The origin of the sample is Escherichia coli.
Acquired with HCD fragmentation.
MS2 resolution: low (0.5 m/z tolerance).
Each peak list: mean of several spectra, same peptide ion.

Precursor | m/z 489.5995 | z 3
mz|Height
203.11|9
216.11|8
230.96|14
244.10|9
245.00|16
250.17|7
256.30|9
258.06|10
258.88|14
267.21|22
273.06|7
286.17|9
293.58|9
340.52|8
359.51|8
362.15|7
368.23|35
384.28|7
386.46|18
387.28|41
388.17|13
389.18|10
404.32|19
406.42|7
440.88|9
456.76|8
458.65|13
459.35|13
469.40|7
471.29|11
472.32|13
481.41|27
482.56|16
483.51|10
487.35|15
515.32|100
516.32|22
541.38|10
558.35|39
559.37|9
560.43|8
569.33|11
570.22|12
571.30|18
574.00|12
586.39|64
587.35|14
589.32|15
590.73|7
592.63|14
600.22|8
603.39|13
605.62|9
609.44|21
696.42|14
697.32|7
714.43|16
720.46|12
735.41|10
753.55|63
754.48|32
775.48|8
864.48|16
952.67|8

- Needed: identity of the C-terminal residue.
  Lysine (K)

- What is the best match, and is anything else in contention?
  RVMQAQGSQL[+6.0201]TNK (prob. 0.99)

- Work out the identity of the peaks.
  y3 (362.15), y4 (481.41), y5 (609.44), y6 (696.42), y7 (753.55), y9 (952.67), b2 (256.30), b3 (387.28), b4 (515.32), b5 (586.39), b6 (714.43), b7²⁺ (386.46), y7-H2O²⁺ (368.23), y8-NH3 (864.48), b5-NH3 (569.33), a4 (487.35), a5 (558.35), b3 M+1 (388.17), b4 M+1 (516.32), b5 M+1 (587.35), y6 M+1 (697.32), y7 M+1 (754.48)

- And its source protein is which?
  Serine hydroxymethyltransferase (glyA, P0A825), residues 42 to 54.